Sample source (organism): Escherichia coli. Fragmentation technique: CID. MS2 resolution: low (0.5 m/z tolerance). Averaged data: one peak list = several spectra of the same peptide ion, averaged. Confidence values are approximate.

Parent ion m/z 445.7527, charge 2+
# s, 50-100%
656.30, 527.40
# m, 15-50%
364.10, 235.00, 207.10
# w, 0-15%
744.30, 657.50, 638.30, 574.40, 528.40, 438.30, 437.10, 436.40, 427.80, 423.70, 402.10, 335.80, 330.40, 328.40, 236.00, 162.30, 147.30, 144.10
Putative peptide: SFEPLGLK
Confidence: 99%
Chemical formula: C42H67N9O12
Calculated mass: 889.4909 Da
Intensity explained: 88%
From protein: Cytochrome c peroxidase Ccp (ccp, P37197)
Order taken from the database: S1-F2, P4-L7
Annotated peaks: 527.40 [y5]; 656.30 [y6]; 235.00 [b2]; 364.10 [b3]; 744.30 [b7]; 638.30 [y6-H2O]; 207.10 [a2]; 436.40 [prec-H2O++]; 528.40 [y5 isotope]